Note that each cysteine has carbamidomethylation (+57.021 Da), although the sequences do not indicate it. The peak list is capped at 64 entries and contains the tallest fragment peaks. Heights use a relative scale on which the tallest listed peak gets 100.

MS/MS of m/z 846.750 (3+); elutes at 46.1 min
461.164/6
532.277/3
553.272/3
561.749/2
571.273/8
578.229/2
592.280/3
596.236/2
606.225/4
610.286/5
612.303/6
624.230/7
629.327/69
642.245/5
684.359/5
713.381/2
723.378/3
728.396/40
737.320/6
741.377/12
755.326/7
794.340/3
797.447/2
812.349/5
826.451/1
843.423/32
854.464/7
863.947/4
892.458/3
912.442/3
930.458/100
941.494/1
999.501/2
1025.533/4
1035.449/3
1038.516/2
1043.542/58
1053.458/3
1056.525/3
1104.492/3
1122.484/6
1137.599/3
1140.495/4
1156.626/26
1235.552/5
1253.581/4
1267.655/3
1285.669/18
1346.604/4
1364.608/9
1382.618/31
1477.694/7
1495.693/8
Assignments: y4 532.277 | y5 +P 629.327 | y6 +V 728.396 | y7 +D 843.423 | y8 +S 930.458 | y9 +L 1043.542 | y10 +I 1156.626 | y11 +E 1285.669 | y16^2+ 863.947 | y17^2+ +G 892.458 | b5 642.245 | b6 +L 755.326 | b7 +G 812.349 | b10 +PGS 1053.458 | b11 +S 1140.495 | b12 +L 1253.581 | b13 +E 1382.618 | b14 +I 1495.693 | y5-NH3 612.303 | y8-H2O 912.442 | y9-H2O 1025.533 | y11-H2O 1267.655 | b4-H2O 461.164 | b5-H2O 624.230 | b6-H2O 737.320 | b7-H2O 794.340 | b10-H2O 1035.449 | b11-H2O 1122.484 | b12-H2O 1235.552 | b13-H2O 1364.608 | b14-H2O 1477.694 | int PGSSLE 571.273
Best hit: EFDSYLGPGSSLEILSDVPLEDR (near certain)
PTMs: none
Formula: C112H172N26O41
Explained intensity: 87%
Residues the ladder does not order: E1-Y5, P8-S10, L20-R23

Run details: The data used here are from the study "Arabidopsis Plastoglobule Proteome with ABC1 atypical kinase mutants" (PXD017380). Sample species: Arabidopsis thaliana. Enzymatic digestion was performed using trypsin. Run on Q Exactive.